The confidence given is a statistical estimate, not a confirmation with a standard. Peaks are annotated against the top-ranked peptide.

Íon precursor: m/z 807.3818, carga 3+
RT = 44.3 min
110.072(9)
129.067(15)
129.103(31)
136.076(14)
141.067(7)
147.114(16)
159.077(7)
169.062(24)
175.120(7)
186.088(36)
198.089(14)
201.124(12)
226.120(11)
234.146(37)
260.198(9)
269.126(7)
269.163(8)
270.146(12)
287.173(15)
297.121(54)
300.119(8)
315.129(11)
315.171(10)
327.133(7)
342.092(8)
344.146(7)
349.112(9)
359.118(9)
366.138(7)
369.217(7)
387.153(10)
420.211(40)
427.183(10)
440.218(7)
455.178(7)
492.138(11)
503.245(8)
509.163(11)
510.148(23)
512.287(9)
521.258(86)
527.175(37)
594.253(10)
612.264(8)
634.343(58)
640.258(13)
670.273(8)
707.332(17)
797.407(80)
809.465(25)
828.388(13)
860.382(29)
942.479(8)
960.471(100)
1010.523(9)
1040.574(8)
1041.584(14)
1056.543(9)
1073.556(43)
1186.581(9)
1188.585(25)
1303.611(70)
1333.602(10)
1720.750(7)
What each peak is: 110.072 imm H; 129.103 y1-H2O; 136.076 imm Y; 141.067 b2-H2O; 147.114 y1; 159.077 b2; 198.089 b3-H2O; 260.198 y2; 287.173 a4; 315.171 b4; 512.287 y4; 828.388 y15-CH4SO++; 860.382 y15++; 1333.602 y11
Match: GTGVVTSVPSDSPDDYM(ox)ALHDLK - highly likely, 90%
Precursor mass error: +0.9 ppm; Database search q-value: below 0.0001; Neutral mass: 2419.124 Da; Order taken from the database: G1-T2, G3-V4, V5-V8, P9-S12, P13-L19, H20-D21

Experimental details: Protein digestion was performed with trypsin. Fragmentation mode: HCD.